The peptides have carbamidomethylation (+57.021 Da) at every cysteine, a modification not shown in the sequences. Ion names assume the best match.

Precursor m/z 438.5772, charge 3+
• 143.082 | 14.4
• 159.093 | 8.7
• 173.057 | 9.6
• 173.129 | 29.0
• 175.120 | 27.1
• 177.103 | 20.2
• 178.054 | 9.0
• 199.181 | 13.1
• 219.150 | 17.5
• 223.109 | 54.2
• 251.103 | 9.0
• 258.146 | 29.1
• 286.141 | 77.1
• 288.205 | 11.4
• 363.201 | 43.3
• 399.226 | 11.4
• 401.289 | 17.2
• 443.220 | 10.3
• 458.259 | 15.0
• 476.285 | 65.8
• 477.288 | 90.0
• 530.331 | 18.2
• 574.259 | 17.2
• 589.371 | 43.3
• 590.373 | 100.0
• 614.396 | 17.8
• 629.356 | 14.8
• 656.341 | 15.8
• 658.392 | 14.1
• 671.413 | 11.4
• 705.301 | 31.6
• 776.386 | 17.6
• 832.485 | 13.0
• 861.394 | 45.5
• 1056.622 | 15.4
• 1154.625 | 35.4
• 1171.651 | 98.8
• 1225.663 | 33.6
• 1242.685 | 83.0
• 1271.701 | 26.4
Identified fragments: y1 175.120, y2 288.205, y3 401.289, y4 530.331, y5 658.392, y8 1056.622, y9 1171.651, y10 1242.685, b2 143.082, b6 656.341, y9-NH3 1154.625, y10-NH3 1225.663
Best match: AADRLEQELLR
Reliability: very strong
Close rivals: -
Modifications: none
Mass error: -0.1 ppm
Explained intensity: 31%
Bonds covered: 8 of 10
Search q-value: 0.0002
Protein: Coiled-coil domain-containing protein 137 (CCDC137, Q6PK04)
Position in protein: 183-193
Taxon: Homo sapiens
Residues the ladder does not order: R4-E6

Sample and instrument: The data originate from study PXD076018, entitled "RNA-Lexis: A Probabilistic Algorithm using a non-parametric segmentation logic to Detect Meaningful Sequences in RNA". Taxon: Homo sapiens. Proteolytic enzyme: trypsin. These spectra were measured on Orbitrap Exploris 480. Fragment peaks have been charge-reduced to 1+ wherever their charge could be determined.